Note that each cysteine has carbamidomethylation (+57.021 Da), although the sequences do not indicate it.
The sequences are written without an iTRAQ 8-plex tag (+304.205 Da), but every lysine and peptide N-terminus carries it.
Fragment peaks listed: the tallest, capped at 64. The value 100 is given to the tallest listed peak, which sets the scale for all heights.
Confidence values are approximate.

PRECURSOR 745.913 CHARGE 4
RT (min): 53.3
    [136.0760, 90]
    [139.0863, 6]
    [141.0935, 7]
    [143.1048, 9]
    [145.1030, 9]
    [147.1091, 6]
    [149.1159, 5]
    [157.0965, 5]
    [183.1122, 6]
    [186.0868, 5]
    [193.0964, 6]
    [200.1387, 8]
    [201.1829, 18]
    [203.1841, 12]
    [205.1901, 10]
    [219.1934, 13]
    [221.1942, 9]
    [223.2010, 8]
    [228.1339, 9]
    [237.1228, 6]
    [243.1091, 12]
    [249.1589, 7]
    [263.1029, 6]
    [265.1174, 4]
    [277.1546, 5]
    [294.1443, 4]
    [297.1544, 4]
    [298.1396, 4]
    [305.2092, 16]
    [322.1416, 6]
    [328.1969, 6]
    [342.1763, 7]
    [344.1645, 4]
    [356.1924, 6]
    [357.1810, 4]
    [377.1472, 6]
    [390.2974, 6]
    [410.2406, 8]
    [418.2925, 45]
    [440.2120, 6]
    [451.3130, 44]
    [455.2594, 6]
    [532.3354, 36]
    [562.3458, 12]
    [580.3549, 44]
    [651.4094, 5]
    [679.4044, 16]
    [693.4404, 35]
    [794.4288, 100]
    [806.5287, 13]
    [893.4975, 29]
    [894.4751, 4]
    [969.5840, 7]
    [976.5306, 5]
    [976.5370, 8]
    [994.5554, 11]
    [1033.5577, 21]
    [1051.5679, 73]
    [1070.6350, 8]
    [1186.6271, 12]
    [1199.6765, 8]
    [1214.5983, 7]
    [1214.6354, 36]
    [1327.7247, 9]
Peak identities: 451.31 = y1 +K | 580.35 = y2 +E | 693.44 = y3 +L | 806.53 = y4 +L | 969.58 = y5 +Y | 1070.64 = y6 +T | 1199.68 = y7 +E | 418.29 = b1 +I | 532.34 = b2 +N | 679.40 = b3 +F | 794.43 = b4 +D | 893.50 = b5 +V | 994.56 = b6 +T | 1051.57 = b7 +G | 1214.64 = b8 +Y | 1327.72 = b9 +I | 562.35 = y2-H2O | 976.54 = b6-H2O | 1033.56 = b7-H2O | 390.30 = a1 | 651.41 = a3 | 1186.63 = a8 | 157.10 = internal VG | 186.09 = internal AN | 200.14 = internal NI-CO | 228.13 = internal NI | 237.12 = internal TY-CO | 243.11 = internal GAN | 249.16 = internal YI-CO | 263.10 = internal FD | 265.12 = internal TY | 277.15 = internal YI | 342.18 = internal VGAN | 356.19 = internal GANI | 136.08 = imm(Y) | 305.21 = cleaved tag
ID: INFDVTGYIVGANIETYLLEK, 0.99
Matched intensity: 79%; Backbone bonds with an ion: 16 of 20; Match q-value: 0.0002; Precursor neutral mass: 2979.623 Da

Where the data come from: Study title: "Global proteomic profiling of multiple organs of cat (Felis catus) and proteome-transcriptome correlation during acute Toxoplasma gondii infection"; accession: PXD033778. In terms of species, the sample is from Felis catus. Recorded for this sample: time: 7 days post-infection. Proteolytic enzyme: trypsin. MS used: TripleTOF 5600.